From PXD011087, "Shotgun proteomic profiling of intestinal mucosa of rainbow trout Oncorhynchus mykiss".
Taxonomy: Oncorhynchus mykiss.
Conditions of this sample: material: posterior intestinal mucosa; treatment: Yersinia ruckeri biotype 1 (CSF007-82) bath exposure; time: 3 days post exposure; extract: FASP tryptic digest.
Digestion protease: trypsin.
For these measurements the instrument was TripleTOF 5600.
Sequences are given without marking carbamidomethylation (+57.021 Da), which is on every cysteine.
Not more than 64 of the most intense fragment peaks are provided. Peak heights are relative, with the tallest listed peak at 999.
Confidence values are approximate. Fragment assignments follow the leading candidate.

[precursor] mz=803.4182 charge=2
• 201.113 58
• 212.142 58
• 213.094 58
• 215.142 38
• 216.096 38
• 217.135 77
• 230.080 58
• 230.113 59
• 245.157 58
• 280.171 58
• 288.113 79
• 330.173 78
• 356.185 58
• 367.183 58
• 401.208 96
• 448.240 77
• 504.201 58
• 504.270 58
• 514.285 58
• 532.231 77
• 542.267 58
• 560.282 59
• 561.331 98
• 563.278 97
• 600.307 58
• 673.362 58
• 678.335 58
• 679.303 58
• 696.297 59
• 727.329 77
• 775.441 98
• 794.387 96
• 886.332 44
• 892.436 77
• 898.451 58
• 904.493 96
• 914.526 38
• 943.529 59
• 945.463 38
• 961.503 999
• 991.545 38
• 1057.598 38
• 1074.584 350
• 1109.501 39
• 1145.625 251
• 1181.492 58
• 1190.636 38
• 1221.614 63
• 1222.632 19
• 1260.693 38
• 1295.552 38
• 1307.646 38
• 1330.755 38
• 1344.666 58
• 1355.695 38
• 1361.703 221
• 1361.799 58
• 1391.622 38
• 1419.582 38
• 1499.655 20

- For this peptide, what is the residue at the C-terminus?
  R, arginine.

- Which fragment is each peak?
  y3 = 448.240 | y6 = 775.441 | y7 = 904.493 | y8 = 961.503 | y9 = 1074.584 | y10 = 1145.625 | y12 = 1361.703 | b5 = 532.231 | y12-NH3 = 1344.666 | a2 = 217.135

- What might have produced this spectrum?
  LMTDAIGETILLCR [firm]

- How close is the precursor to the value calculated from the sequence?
  Since the calculated m/z is 803.4206, the error works out to -3.0 ppm.

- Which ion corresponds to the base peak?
  The ion at m/z 961.503 is y8, corresponding to the last 8 residues (GETILLCR), charge 1+.